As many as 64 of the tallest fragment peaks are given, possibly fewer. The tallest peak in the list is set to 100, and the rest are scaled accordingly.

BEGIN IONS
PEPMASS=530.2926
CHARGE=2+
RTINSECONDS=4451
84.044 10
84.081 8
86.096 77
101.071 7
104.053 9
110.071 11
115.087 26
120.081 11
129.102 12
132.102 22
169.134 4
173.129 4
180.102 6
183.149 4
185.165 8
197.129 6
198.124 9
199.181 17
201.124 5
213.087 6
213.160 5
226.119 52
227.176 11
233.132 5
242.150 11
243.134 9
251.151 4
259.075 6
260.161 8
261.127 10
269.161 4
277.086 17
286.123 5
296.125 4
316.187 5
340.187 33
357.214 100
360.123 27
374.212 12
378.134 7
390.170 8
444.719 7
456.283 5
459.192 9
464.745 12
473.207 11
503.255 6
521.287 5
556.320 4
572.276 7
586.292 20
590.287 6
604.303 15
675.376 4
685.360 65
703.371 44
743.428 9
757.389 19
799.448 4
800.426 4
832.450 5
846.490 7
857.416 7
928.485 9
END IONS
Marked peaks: 132.10: y1 +L; 260.16: y2 +Q; 357.21: y3 +P; 456.28: y4 +V; 227.18: b2 +II; 374.21: b3 +M[Oxidation]; 503.26: b4 +E; 604.30: b5 +T; 703.37: b6 +V; 800.43: b7 +P; 928.49: b8 +Q; 242.15: y2-H2O; 243.13: y2-NH3; 340.19: y3-NH3; 586.29: b5-H2O; 685.36: b6-H2O; 199.18: a2; 675.38: a6; 521.29: precursor-H2O++; 169.13: internal VP-CO; 173.13: internal TV-CO; 197.13: internal VP; 198.12: internal PQ-CO; 201.12: internal TV; 226.12: internal PQ; 233.13: internal IM[Oxidation]-CO; 259.08: internal M[Oxidation]E-H2O; 261.13: internal IM[Oxidation]; 277.09: internal M[Oxidation]E; 360.12: internal M[Oxidation]ET-H2O; 378.13: internal M[Oxidation]ET; 390.17: internal IM[Oxidation]E; 84.04: Imm-E-H2O; 86.10: Imm-L/I; 101.07: Imm-Q; 104.05: Imm-M
Top candidate: IIM[Oxidation]ETVPQL (confidence 99%)
Mods: oxidation on M3
Formula: C47H82N10O15S
Error: +2.3 ppm
Explained intensity: 75%
Backbone bonds with an ion: 7 of 8
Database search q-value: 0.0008
Taxon: Homo sapiens
Precursor neutral mass: 1058.571 Da
Residues whose order the peaks leave open: none

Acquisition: Source organism: Homo sapiens. The study characterises the HLA class I immunopeptidome of an Ewing sarcoma cell line expressing HLA-A*02:01 to find presented epitopes of the tumour-associated antigen LOXHD1. Cells were analysed before and after interferon gamma exposure, and the eluted peptides were fractionated into pools before LC-MS. Recorded for this sample: run type: fraction series; strain: SK-N-MC expressing HLA-A*02:01; material: cells; health: Ewing sarcoma; treatment: interferon gamma; dose: 100 IU/mL; time: 24 h; extract: HLA class I peptides (bb7.2 immunoprecipitation); fraction: 4. Proteolytic digestion was not part of the sample preparation. Instrument: Orbitrap Fusion (fragmentation by HCD).